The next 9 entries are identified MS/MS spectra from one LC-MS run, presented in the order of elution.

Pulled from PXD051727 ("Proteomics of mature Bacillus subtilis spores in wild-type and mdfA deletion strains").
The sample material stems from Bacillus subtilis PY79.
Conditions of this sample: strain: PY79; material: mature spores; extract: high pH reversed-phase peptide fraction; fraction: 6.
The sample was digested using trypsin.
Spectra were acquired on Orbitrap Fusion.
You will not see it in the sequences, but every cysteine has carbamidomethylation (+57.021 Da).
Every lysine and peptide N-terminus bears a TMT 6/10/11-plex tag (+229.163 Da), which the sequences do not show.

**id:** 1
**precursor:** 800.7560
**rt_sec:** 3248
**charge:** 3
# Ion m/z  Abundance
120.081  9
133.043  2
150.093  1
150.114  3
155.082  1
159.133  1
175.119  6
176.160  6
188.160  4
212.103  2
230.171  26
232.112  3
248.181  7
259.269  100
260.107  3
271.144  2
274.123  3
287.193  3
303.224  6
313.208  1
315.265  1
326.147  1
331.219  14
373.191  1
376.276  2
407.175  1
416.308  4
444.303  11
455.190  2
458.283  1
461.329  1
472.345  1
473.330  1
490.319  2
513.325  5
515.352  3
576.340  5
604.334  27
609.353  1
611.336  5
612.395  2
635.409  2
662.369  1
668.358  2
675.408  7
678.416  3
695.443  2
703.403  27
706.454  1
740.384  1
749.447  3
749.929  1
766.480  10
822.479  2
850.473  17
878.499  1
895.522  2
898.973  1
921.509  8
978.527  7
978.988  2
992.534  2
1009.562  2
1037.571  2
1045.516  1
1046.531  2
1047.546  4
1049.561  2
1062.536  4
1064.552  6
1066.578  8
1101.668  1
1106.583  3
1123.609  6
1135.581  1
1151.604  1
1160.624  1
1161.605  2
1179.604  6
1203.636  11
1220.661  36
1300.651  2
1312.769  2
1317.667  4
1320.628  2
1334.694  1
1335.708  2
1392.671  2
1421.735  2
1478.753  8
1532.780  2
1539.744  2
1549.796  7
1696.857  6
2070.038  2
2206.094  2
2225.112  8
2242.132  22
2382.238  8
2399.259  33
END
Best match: TICVFAGSNPGGNEAYKR as its M+1 isotope 99%
Formula: C99[13C]8H169N27[15N]2O31S; Intensity explained: 62%; From protein: LOG family protein YvdD (yvdD, O06986)
Explained peaks: Imm-F (120.08), Imm-C(cam) (133.04), internal-PG (155.08), y1 (175.12), internal-NP (212.10), cleaved tag (230.17), internal-CV-CO (232.11), internal-CV (260.11), internal-IC (274.12), a1 (303.22), internal-NPGG (326.15), b1 (331.22), internal-ICV (373.19), internal-CVF (407.18), a2 (416.31), b2 (444.30), internal-PGGNE (455.19), y2-NH3 (515.35), a3 (576.34), b3 (604.33), a4 (675.41), y3-NH3 (678.42), y3 (695.44), b4 (703.40), y4-NH3 (749.45), y4 (766.48), a5 (822.48), b5 (850.47), y5-NH3 (878.50), y5 (895.52), b6 (921.51), b7 (978.53), y6-NH3 (992.53), y6 (1009.56), b8-H2O (1047.55), y7-NH3 (1049.56), y7 (1066.58), y8-NH3 (1106.58), y8 (1123.61), a9 (1151.60), b9-H2O (1161.61), b9 (1179.60), y9-NH3 (1203.64), y9 (1220.66), y10-NH3 (1317.67), y10 (1334.69), y10 M+1 (1335.71), y11 (1421.74), y12 (1478.75), y13-NH3 (1532.78), y13 (1549.80), y14 (1696.86), precursor (2399.26)

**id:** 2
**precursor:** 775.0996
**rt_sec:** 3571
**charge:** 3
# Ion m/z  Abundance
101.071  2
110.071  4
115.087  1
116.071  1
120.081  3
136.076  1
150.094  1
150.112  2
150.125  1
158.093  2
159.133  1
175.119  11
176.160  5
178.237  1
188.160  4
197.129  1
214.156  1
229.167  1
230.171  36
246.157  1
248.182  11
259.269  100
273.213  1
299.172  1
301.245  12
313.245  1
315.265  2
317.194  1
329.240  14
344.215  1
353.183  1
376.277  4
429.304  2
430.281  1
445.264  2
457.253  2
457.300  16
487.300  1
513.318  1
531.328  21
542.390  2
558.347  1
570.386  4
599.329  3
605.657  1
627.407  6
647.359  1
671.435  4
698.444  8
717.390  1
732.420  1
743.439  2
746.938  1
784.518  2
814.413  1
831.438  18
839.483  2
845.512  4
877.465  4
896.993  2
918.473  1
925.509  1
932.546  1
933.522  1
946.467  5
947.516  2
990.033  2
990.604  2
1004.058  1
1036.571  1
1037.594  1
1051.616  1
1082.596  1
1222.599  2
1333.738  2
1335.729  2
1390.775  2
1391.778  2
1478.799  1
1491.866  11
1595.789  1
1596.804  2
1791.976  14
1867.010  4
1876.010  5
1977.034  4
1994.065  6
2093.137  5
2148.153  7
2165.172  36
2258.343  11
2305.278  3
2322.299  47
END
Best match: VQIGAFSSKDNADTLAAR as its M+1 isotope 99%
Formula: C95[13C]8H170N26[15N]2O32; Intensity explained: 49%; From protein: Sporulation-specific N-acetylmuramoyl-L-alanine amidase (cwlC, Q06320)
Explained peaks: Imm-Q (101.07), Imm-F (120.08), y1-NH3 (158.09), y1 (175.12), cleaved tag (230.17), y2 (246.16), internal-QIG (299.17), a1 (301.25), y3 (317.19), b1 (329.24), a2 (429.30), y4 (430.28), b2 (457.30), y5-H2O (513.32), y5 (531.33), a3 (542.39), b3 (570.39), b4 (627.41), internal-SSKD (647.36), b5 (698.44), y7 (717.39), y8-NH3 (814.41), y8 (831.44), b6 (845.51), b7 (932.55), y9 (946.47), b10 (1491.87), b13 (1791.98), b14-NH3 (1876.01), y17-NH3 (1977.03), y17 (1994.07), precursor (2322.30)

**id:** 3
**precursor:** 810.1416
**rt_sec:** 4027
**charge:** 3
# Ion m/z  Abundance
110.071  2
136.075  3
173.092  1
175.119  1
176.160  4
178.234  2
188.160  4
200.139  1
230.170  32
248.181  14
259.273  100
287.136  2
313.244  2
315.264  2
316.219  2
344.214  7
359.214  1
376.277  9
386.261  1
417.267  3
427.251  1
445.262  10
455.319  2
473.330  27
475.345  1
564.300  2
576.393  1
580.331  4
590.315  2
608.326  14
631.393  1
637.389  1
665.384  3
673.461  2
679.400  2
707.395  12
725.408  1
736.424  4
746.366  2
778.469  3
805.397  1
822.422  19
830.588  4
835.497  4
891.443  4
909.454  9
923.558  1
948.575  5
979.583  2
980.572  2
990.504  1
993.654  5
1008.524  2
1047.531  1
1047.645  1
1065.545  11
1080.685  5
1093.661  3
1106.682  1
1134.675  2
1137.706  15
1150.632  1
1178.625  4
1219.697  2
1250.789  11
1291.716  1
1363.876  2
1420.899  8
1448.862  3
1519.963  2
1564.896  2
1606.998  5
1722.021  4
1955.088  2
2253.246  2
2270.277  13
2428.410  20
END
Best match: NTYVN(+0.98)SVGILGSYKPK 99%
Formula: C103[13C]12H185N22[15N]3O31; Intensity explained: 57%; From protein: Dimodular nonribosomal peptide synthase (dhbF, P45745)
Explained peaks: Imm-Y (136.08), cleaved tag (230.17), a1 (316.22), b1 (344.21), y1 (376.28), a2 (417.27), b2-H2O (427.25), b2 (445.26), y2-H2O (455.32), y2 (473.33), a3 (580.33), b3-H2O (590.32), b3 (608.33), internal-GSYK (665.38), a4 (679.40), b4 (707.40), b5-NH3 (805.40), b5 (822.42), y3 (830.59), b6-H2O (891.44), b6 (909.45), b7-H2O (990.50), y4 (993.65), b7 (1008.52), b8-H2O (1047.53), b8 (1065.55), y5 (1080.69), y6 (1137.71), a9 (1150.63), b9 (1178.63), y7 (1250.79), b10 (1291.72), y8 (1363.88), y9 (1420.90), y10 (1519.96), y11 (1607.00), y12 (1722.02), precursor (2428.41)

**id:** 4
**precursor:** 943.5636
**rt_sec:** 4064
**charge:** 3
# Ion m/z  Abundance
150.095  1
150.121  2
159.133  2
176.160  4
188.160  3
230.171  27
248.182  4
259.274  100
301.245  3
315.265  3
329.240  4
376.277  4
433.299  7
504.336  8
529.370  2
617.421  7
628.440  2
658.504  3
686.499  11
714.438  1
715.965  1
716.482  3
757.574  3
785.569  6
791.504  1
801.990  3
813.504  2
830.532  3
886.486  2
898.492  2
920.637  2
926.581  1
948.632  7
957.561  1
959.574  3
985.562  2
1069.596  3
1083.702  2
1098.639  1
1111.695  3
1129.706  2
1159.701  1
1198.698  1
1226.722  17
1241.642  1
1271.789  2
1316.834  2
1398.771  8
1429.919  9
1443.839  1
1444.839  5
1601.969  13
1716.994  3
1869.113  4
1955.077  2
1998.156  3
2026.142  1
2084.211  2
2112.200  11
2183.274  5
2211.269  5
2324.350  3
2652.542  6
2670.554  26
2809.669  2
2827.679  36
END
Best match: VKVYYN(+0.98)GDIKENVLAGK as its M+1 isotope 90%
Formula: C119[13C]16H219N25[15N]4O35; Intensity explained: 54%; From protein: Ketol-acid reductoisomerase (NADP(+)) (ilvC, P37253)
Explained peaks: cleaved tag (230.17), a1 (301.25), b1 (329.24), y1 (376.28), y2 (433.30), y3 (504.34), y4 (617.42), a2 (658.50), b2 (686.50), internal-IKEN (714.44), a3 (757.57), b3 (785.57), y6-NH3 (813.50), y6 (830.53), a4 (920.64), b4 (948.63), y7 (959.57), a5 (1083.70), b5 (1111.70), b6 (1226.72), y8 (1316.83), b8 (1398.77), y9 (1429.92), y11 (1601.97), y12 (1716.99), b10 (1869.11), b11 (1998.16), a12 (2084.21), b12 (2112.20), a13 (2183.27), b13 (2211.27), b14 (2324.35), precursor (2827.68)

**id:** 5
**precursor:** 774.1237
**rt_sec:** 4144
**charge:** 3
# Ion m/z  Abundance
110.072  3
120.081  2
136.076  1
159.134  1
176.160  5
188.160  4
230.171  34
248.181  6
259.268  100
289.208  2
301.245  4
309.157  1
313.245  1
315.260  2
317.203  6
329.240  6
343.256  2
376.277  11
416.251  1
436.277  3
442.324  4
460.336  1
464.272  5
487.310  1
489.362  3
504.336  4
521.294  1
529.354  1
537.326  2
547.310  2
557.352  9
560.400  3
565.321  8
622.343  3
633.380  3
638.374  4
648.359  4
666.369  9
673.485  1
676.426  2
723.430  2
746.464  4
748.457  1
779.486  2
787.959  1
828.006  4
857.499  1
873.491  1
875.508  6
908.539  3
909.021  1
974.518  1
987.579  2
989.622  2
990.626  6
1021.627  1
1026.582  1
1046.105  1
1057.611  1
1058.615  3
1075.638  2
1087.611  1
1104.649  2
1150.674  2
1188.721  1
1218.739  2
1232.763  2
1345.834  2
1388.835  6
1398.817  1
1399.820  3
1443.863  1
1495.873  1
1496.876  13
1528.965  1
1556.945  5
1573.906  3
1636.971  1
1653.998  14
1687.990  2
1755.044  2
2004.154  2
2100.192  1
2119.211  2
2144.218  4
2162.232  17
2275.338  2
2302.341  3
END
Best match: SFTTPPNLKELEQK as its M+1 isotope 99%
Formula: C97[13C]12H178N21[15N]3O30; Intensity explained: 35%; From protein: Negative regulator of genetic competence ClpC/MecB (clpC, P37571)
Explained peaks: Imm-F (120.08), cleaved tag (230.17), a1 (289.21), internal-PPN (309.16), b1 (317.20), y1 (376.28), a2 (436.28), b2 (464.27), y2-NH3 (487.31), y2 (504.34), a3 (537.33), b3-H2O (547.31), b3 (565.32), y3 (633.38), a4 (638.37), b4-H2O (648.36), b4 (666.37), y4 (746.46), y5-H2O (857.50), y5 (875.51), internal-PPNLKE (908.54), b7 (974.52), b8 (1087.61), y6 (1232.76), y9 (1556.95), b10 (1573.91), y10-NH3 (1636.97), y10 (1654.00), y11 (1755.04)

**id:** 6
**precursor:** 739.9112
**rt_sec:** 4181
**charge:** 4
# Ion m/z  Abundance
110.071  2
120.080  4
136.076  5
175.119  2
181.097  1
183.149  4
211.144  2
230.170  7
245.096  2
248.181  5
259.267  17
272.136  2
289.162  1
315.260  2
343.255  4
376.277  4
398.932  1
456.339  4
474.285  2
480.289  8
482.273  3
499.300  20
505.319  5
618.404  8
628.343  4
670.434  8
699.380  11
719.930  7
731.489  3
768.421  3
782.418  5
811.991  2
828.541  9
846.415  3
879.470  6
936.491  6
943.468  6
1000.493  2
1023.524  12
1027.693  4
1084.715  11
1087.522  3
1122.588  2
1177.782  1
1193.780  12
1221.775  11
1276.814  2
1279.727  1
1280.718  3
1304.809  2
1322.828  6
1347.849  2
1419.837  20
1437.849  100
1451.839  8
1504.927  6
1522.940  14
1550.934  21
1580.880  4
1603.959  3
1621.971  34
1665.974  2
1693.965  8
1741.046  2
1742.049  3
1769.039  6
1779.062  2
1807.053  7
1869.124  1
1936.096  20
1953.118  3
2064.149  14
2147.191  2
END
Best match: LLVDKGHTDIAFVSGPM(+15.99)AEPINR as its M+2 isotope 99%
Formula: C126[13C]8H218N32[15N]2O38S; Intensity explained: 69%; From protein: Catabolite control protein A (ccpA, P25144)
Explained peaks: Imm-H (110.07), Imm-F (120.08), y1 (175.12), internal-PI-CO (183.15), internal-PI (211.14), cleaved tag (230.17), internal-PM(+15.99) (245.10), y2-NH3 (272.14), y2 (289.16), a1 (315.26), b1 (343.26), b2 (456.34), y4-NH3 (482.27), y4 (499.30), y5 (628.34), b4 (670.43), y6 (699.38), y7-CH4SO (782.42), y7 (846.42), y8-CH4SO (879.47), y9-CH4SO (936.49), y8 (943.47), y9 (1000.49), y10-CH4SO (1023.52), b5 (1027.69), b6 (1084.72), y10 (1087.52), y11-CH4SO (1122.59), a7 (1193.78), b7 (1221.78), b8-H2O (1304.81), b8 (1322.83), b9-H2O (1419.84), b9 (1437.85), a10 (1522.94), b10 (1550.93), b11-H2O (1603.96), b11 (1621.97), a12 (1741.05), a12 M+1 (1742.05), b12 (1769.04)

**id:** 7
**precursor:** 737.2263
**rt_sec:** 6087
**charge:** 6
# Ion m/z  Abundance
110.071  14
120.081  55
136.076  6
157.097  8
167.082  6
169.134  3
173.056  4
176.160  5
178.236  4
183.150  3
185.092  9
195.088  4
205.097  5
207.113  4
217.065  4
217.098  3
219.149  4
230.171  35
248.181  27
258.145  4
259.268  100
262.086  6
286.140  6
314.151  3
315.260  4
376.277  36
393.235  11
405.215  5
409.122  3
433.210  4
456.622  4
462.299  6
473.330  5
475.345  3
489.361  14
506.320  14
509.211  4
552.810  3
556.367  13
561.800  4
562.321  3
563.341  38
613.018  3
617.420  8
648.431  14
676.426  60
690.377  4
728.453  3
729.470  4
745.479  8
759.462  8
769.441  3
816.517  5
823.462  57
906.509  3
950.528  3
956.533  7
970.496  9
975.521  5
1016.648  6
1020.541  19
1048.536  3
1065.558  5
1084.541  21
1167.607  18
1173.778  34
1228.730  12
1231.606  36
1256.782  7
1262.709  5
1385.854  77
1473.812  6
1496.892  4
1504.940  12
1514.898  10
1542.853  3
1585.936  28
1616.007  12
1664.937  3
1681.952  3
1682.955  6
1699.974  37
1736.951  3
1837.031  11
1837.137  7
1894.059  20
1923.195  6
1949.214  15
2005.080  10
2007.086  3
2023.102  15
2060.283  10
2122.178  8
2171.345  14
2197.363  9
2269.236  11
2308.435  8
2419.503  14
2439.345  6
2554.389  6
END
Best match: YIGIM(+15.99)MNFFGVPSFEGIFVEGHNAEPDKAQQIK as its M+1 isotope 90%; alternatively YIGIM(+15.99)MN(+0.98)FFGVPSFEGIFVEGHNAEPDKAQQIK 5%
Formula: C195[13C]12H313N44[15N]3O55S2; Intensity explained: 57%; From protein: FMN dependent NADH:quinone oxidoreductase (azoRB, A0AAP2PZH6)
Explained peaks for the first candidate: Imm-H (110.07), Imm-F (120.08), Imm-Y (136.08), internal-GV (157.10), internal-PS-H2O (167.08), internal-PS (185.09), internal-GH (195.09), internal-FG (205.10), cleaved tag (230.17), internal-VEG (286.14), y1 (376.28), b1 (393.24), internal-FVEG (433.21), y2 (489.36), b2 (506.32), b3 (563.34), y12+++ (613.02), y3 (617.42), a4 (648.43), b4 (676.43), y4-NH3 (728.45), y4 (745.48), b5-CH4SO (759.46), internal-PDKAQ (769.44), y5 (816.52), b5 (823.46), y6 (1173.78), y8 (1385.85), y9-H2O (1496.89), y9 (1514.90), y10 (1585.94), y11-NH3 (1682.96), y11 (1699.97), y12 (1837.03), y13 (1894.06), y14-H2O (2005.08), y14 (2023.10), y15 (2122.18), y16 (2269.24), y18 (2439.35)

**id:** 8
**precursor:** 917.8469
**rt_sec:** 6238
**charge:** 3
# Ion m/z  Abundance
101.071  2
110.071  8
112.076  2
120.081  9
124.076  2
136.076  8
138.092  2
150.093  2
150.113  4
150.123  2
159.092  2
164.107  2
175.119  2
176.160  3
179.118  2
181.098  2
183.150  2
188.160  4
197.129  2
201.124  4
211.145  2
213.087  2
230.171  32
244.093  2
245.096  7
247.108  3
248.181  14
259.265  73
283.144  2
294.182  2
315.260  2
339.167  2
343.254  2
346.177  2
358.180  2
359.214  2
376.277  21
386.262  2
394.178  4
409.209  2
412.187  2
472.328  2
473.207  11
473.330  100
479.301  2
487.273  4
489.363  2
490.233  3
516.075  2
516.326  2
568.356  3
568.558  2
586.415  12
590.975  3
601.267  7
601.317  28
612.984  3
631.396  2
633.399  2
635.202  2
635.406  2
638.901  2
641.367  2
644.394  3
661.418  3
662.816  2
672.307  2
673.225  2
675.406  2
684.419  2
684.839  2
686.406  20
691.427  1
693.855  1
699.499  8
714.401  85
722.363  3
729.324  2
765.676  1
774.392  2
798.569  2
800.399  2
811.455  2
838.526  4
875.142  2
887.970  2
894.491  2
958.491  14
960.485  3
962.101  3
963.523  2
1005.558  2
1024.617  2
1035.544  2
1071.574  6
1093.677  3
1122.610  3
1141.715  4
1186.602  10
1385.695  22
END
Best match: EQNIPM(+15.99)LDQAGVFYTVLIPK as its M+1 isotope 99%
Formula: C121[13C]8H206N26[15N]2O35S; Intensity explained: 64%; From protein: ABC transporter ATP-binding protein YtrB (ytrB, O34641)
Explained peaks: Imm-Q (101.07), Imm-F (120.08), Imm-Y (136.08), internal-IP-CO (183.15), internal-TV (201.12), internal-IP (211.15), cleaved tag (230.17), internal-DQ (244.09), internal-PM(+15.99) (245.10), internal-IPM(+15.99) (358.18), b1 (359.21), y1 (376.28), internal-FYT-H2O (394.18), internal-FYT (412.19), internal-PM(+15.99)LD (473.21), y2 (473.33), b2 (487.27), y3 (586.42), internal-PM(+15.99)LDQ (601.27), b3 (601.32), internal-PM(+15.99)LDQA (672.31), a4 (686.41), y4 (699.50), b4 (714.40), y5 (798.57), b5 (811.46), b6-CH4SO (894.49), b6 (958.49), b7 (1071.57), b8-CH4SO (1122.61), b8 (1186.60), b10 (1385.70)

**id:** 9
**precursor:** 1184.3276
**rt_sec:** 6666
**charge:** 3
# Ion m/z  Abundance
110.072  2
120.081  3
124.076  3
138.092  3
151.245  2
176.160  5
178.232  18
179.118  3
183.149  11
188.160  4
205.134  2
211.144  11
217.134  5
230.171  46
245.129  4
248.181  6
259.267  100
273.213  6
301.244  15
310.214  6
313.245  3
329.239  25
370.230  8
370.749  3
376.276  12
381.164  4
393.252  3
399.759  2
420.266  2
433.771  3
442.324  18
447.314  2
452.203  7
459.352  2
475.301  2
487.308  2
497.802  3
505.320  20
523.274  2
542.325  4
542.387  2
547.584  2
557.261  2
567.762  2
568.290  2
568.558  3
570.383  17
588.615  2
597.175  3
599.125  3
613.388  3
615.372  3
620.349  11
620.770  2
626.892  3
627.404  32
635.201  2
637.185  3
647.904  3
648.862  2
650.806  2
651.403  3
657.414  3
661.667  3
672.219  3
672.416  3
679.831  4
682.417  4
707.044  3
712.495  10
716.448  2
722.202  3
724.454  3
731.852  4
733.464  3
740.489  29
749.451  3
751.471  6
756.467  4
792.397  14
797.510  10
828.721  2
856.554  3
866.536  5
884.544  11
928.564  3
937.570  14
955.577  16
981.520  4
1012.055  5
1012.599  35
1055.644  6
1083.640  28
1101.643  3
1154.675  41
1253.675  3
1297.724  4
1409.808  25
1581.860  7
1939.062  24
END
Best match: VLQGIGSAGAAPIVM(+15.99)PFIGDLFKGDDEK as its M+2 isotope 98%
Formula: C153[13C]12H265N34[15N]3O46S; Intensity explained: 62%; From protein: Bacillibactin exporter (ymfD, O31762)
Explained peaks: Imm-F (120.08), internal-PI-CO (183.15), internal-PI (211.14), internal-PF-CO (217.13), cleaved tag (230.17), internal-PF (245.13), a1 (301.24), internal-PIV (310.21), b1 (329.24), y1 (376.28), b2 (442.32), y2-H2O (487.31), y2 (505.32), a3 (542.39), b3 (570.38), y3 (620.35), b4 (627.40), y7++ (648.86), a5 (712.50), b5 (740.49), y5 (792.40), b6 (797.51), b7-H2O (866.54), b7 (884.54), b8-H2O (937.57), b8 (955.58), b9 (1012.60), a10 (1055.64), b10 (1083.64), b11 (1154.68), y8 (1409.81), y10 (1581.86), y13 (1939.06)